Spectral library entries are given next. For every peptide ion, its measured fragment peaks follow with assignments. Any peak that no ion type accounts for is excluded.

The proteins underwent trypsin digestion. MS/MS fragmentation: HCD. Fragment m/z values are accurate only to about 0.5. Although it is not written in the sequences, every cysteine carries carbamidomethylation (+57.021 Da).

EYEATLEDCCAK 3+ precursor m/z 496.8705
(129.08 40.4%) = y1-H2O
(136.03 62.3%) = imm(Y)
(147.09 39.3%) = y1
(218.12 43.3%) = y2
(265.08 55.3%) = a2
(275.11 71.8%) = b2-H2O
(293.08 68.2%) = b2
(345.17 20.4%) = b6-H2O^2+
(361.11 17.5%) = y3-NH3
(378.18 72.2%) = y3
(422.10 15.8%) = b3
(475.17 15.6%) = b4-H2O
(538.20 95.6%) = y4
(576.19 27.5%) = b5-H2O
(594.21 15.9%) = b5
(653.27 100.0%) = y5
(782.27 70.8%) = y6
(783.24 20.9%) = y6 13C
(895.31 14.0%) = y7
Conf.: 0.99